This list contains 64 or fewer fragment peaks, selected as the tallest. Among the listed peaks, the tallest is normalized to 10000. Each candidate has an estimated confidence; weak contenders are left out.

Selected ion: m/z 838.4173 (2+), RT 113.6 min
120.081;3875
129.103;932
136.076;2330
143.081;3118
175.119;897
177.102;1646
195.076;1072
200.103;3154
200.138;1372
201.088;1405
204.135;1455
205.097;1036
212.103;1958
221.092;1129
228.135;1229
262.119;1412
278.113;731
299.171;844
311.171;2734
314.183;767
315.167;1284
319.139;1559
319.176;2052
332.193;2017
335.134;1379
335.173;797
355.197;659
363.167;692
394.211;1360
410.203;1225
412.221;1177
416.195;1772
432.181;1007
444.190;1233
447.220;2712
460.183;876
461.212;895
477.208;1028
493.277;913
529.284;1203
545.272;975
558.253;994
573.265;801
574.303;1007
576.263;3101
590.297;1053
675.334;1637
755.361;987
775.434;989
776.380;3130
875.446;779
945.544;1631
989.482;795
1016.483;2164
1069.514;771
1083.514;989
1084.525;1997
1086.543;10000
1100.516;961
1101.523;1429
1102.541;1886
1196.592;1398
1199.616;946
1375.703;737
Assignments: no assignments
Plausible peptides: unassigned
Measured neutral mass: 1674.820 Da

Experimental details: Species listed for the study: Caenorhabditis elegans and Homo sapiens. The protease here was trypsin. Fragment spectra were generated by HCD and measured on Q Exactive HF.